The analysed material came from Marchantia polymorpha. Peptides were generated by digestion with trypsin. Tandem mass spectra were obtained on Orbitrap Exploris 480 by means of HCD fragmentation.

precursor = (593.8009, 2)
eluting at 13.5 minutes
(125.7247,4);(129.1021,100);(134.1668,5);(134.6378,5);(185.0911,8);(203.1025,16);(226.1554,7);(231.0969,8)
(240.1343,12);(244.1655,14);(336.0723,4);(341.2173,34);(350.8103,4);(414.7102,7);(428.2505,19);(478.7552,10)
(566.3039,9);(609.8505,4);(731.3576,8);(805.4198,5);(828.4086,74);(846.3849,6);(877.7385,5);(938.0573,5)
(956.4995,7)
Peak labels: 244.1655 = y2, 341.2173 = y3, 428.2505 = y4, 731.3576 = y7, 828.4086 = y8, 414.7102 = y8++, 956.4995 = y9, 478.7552 = y9++, 231.0969 = b2, 846.3849 = b8, 129.1021 = y1-H2O, 226.1554 = y2-H2O, 203.1025 = a2, 185.0911 = internal-SP
Interpretation: TEKPTSDSPPK
Certainty: very strong, 99%
Theoretical neutral mass: 1185.5877 Da
Error: -0.4 ppm
Explained intensity: 83%
Bond coverage: 6 of 10
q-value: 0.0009
From protein: Remorin C-terminal domain-containing protein (AXG93_4332s1040, A0A176W2E2)
Location: 572-582
Observed mass: 1185.587 Da